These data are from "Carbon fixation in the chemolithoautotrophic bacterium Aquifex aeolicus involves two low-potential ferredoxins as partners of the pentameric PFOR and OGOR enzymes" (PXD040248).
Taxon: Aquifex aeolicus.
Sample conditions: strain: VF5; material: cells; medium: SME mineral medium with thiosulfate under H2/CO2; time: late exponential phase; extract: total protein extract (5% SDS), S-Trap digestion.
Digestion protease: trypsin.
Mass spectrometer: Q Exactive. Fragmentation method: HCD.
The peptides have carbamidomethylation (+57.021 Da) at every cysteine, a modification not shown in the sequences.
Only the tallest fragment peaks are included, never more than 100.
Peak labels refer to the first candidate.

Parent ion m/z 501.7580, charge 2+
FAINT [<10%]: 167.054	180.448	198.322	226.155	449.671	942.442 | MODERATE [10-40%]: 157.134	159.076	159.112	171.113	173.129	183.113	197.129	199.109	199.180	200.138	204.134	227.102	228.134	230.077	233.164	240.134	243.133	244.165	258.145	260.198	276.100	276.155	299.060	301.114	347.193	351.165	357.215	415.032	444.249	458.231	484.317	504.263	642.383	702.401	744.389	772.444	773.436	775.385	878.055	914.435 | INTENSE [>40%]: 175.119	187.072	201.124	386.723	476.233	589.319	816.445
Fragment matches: 276.155: y2 | 347.193: y3 | 476.233: y4 | 589.319: y5 | 702.401: y6 | 816.445: y7 | 187.072: b2 | 301.114: b3 | 258.145: y2-18 | 159.076: a2
Proposed peptide: ADNILEAEK
Estimated confidence: 99%
Also possible: n/a
Modifications: none | Molecular formula: C42H71N11O17 | Mass error: -1.5 ppm | Intensity explained: 36% | Cleavages seen: 6 of 8 | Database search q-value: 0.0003 | Protein's organism: Aquifex aeolicus | Observed mass: 1001.501 Da